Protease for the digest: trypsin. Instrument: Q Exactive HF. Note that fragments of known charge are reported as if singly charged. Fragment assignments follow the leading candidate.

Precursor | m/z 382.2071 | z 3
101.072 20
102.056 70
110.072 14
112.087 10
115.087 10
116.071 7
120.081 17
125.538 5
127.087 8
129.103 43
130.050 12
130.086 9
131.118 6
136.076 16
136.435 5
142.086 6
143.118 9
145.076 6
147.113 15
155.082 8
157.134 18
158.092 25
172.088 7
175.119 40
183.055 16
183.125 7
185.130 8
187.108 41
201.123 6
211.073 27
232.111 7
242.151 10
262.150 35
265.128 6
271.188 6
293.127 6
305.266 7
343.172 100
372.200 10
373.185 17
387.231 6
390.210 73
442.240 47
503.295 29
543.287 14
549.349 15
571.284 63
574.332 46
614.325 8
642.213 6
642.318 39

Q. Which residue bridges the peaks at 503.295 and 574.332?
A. The two peaks differ by 71.037; this matches alanine (A), residue mass 71.037.

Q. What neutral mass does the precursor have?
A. The value is 1143.599 Da, the product of (m/z − 1.00728) and 3.

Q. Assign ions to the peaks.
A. 175.12 y1 +R | 262.15 y2 +S | 390.21 y3 +Q | 503.30 y4 +L | 574.33 y5 +A | 343.17 b3 +RAD | 172.09 b3^2+ | 442.24 b4 +V | 571.28 b5 +E | 642.32 b6 +A | 158.09 y1-NH3 | 372.20 y3-H2O | 373.19 y3-NH3 | 543.29 a5 | 614.33 a6 | 157.13 int(AL-CO) | 185.13 int(AL) | 242.15 int(LQ) | 101.07 imm Q | 102.06 imm E | 112.09 imm R-NH3

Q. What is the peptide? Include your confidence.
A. RADVEALQSR
How sure: 0.99
Could also be: nothing close

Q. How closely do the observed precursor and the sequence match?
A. Against the calculated m/z of 382.2072, the error is -0.1 ppm.